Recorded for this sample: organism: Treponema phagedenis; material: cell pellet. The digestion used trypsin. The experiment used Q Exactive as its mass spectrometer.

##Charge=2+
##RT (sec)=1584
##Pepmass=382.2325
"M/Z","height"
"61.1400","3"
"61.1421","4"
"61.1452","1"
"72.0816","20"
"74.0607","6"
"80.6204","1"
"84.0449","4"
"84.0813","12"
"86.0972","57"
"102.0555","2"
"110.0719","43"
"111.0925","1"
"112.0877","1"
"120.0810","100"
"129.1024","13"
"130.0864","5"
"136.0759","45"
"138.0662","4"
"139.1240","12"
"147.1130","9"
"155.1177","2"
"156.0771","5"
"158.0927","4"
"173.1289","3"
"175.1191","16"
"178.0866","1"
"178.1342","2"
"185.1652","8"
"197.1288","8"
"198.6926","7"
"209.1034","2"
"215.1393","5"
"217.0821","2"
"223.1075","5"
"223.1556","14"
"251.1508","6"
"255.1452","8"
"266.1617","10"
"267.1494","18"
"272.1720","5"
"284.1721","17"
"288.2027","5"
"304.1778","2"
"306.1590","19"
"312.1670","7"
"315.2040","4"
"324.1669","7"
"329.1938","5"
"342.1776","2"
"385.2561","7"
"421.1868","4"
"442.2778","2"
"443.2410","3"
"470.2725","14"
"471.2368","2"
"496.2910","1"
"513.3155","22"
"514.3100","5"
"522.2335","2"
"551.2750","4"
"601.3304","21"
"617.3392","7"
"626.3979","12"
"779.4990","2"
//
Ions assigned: [(175.1191, "y1+ +R"), (329.1938, "y3+ +PG"), (442.2778, "y4+ +L"), (513.3155, "y5+ +A"), (626.3979, "y6+ +L"), (251.1508, "b2+ +HL"), (158.0927, "y1-NH3+"), (312.1670, "y3-NH3+"), (496.2910, "y5-NH3+"), (304.1778, "b3-H2O+"), (514.3100, "b5-H2O+"), (223.1556, "a2+"), (86.0972, "immonium L/I"), (110.0719, "immonium H"), (112.0877, "immonium R-NH3")]
Proposed peptides:
* HLALPGR - 95%
Modifications: none
Elemental formula: C34H58N12O8
Precursor mass error: +0.5 ppm
Share of listed intensity explained: 30%
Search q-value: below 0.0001
Neutral mass: 762.450 Da
Order taken from the database: P5-G6